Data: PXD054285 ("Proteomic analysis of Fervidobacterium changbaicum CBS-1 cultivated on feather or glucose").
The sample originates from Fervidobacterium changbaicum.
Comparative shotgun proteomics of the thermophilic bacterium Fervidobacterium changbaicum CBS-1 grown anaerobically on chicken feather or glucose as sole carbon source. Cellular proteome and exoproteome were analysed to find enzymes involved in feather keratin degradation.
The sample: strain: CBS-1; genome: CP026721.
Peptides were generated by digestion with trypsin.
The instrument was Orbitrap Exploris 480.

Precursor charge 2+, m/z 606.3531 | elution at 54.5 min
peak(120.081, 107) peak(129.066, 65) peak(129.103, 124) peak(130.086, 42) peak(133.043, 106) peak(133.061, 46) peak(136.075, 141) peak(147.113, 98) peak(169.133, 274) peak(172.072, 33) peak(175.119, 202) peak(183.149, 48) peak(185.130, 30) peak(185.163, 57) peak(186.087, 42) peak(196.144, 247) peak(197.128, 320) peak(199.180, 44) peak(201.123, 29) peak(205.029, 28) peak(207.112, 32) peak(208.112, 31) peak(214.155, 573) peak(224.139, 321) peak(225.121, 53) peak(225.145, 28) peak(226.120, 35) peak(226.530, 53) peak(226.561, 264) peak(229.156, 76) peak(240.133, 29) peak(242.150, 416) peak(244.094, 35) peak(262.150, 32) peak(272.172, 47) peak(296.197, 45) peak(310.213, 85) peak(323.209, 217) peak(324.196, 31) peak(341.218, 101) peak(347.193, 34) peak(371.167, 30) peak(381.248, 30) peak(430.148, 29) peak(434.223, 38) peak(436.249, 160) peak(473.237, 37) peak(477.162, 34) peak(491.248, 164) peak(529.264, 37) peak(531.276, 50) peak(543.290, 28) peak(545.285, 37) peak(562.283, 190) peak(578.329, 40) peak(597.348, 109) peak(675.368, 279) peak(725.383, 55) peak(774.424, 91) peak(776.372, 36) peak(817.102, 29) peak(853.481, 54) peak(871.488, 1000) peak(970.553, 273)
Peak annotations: 129.07 is int AG, 129.10 is y1-18, 130.09 is y1-17, 147.11 is y1, 169.13 is int VP-28, 185.13 is int LA, 197.13 is int VP, 214.16 is a2, 224.14 is b2-18, 225.12 is b2-17, 242.15 is b2, 296.20 is int VPV, 310.21 is int IVP, 323.21 is b3-18, 341.22 is b3, 347.19 is y3, 381.25 is int PVLA, 434.22 is y4, 436.25 is y9^2, 473.24 is y5-18, 491.25 is y5, 562.28 is y6, 597.35 is precursor-18^2, 675.37 is y7, 853.48 is y9-18, 871.49 is y9, 970.55 is y10
Possible peptides: {"QIVPVLAGSAEK": "99%"}
PTMs: none; Monoisotopic mass: 1210.6921 Da; Mass error: -0.4 ppm; Explained intensity: 69%; Bond coverage: 8 of 11; Order taken from the database: Q1-I2, P4-V5, A10-E11